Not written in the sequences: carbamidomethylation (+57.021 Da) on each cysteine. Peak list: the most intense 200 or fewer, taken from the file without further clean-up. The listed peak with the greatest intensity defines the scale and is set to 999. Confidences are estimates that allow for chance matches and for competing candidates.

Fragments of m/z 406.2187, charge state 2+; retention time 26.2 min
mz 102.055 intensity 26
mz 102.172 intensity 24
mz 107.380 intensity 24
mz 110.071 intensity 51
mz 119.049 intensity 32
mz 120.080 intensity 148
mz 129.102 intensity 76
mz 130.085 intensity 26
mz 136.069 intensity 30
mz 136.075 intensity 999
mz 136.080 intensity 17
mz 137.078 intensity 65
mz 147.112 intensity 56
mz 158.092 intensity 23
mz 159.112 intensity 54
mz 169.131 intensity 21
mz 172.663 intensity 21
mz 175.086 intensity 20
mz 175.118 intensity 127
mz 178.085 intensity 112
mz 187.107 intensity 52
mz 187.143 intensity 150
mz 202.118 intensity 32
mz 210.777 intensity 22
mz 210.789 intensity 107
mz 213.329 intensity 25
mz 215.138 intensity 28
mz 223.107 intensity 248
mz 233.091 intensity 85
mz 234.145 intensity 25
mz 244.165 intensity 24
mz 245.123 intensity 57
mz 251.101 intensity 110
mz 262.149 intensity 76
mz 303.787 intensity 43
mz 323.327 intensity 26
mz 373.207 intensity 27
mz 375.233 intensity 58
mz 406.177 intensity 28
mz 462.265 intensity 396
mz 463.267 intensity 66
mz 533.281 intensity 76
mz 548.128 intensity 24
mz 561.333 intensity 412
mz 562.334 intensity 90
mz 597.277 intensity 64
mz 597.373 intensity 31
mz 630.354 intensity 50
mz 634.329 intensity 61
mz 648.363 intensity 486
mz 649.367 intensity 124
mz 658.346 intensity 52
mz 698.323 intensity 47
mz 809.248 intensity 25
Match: YSVSISR
Certainty: confident
Modifications: none; Chemical formula: C35H58N10O12; Monoisotopic mass: 810.4236 Da; Share of listed intensity explained: 69%; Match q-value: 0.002; Protein match: Nucleoside diphosphate kinase (LOC116296968, A0A6P8I8H1); Peptide ends: one end was not made by the enzyme; Residues the ladder does not order: none
Peak annotations: Imm-Y 136.075 | Imm-Y iso1 137.078 | y1-NH3 158.092 | internal SV-CO 159.112 | y1 175.118 | internal SV 187.107 | a2 223.107 | b2-H2O 233.091 | y2-NH3 245.123 | b2 251.101 | y2 262.149 | y3 375.233 | y4 462.265 | y4 iso1 463.267 | y5 561.333 | y5 iso1 562.334 | y6-H2O 630.354 | y6 648.363 | y6 iso1 649.367

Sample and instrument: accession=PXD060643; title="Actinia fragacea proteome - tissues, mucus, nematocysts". Species sampled: Actinia fragacea. Conditions of this sample: extract: SDT buffer protein extract, trypsin digest. The protease used was trypsin. Recorded with HCD fragmentation (instrument: Q Exactive HF).